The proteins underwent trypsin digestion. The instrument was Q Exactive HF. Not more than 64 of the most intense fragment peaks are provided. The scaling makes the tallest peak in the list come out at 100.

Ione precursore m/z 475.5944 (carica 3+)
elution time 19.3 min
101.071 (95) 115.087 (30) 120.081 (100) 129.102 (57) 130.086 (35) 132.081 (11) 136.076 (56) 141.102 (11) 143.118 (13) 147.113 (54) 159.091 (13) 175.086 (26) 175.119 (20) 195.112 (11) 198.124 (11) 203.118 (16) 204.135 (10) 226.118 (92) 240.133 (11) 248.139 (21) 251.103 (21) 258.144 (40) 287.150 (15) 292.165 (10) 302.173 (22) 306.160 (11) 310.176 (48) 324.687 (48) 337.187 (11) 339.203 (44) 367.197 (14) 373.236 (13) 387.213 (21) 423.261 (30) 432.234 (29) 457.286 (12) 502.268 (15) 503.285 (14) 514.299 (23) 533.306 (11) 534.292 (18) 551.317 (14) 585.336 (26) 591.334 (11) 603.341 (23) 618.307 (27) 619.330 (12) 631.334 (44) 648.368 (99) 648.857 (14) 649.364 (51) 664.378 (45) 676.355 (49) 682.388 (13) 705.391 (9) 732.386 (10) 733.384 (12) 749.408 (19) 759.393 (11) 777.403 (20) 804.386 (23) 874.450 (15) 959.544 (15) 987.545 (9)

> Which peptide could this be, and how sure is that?
[+57.0215]-AFRPFTPQIYK
Match confidence: strong, 85%
Competing matches: n/a

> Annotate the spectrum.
[(101.071, "a1"), (120.081, "imm F"), (129.102, "y1-H2O"), (130.086, "y1-NH3"), (136.076, "imm Y"), (147.113, "y1"), (198.124, "internal PQ-CO"), (226.118, "internal PQ"), (248.139, "a2"), (292.165, "y2-H2O"), (310.176, "y2"), (324.687, "y5++"), (339.203, "internal PQI"), (423.261, "y3"), (432.234, "b3"), (502.268, "internal PQIY"), (533.306, "y4-H2O"), (534.292, "y4-NH3"), (551.317, "y4"), (648.368, "y5"), (648.857, "y10++"), (676.355, "b5"), (732.386, "y6-NH3"), (749.408, "a6"), (759.393, "b6-H2O"), (777.403, "b6"), (874.450, "b7")]

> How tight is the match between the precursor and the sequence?
Calculation gives m/z 475.5943, hence an error of +0.1 ppm.

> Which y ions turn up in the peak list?
y1, y2, y3, y4, y5 and y10.

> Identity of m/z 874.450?
The ion b7 accounts for m/z 874.450: the first 7 residues (AFRPFTP), charge 1+.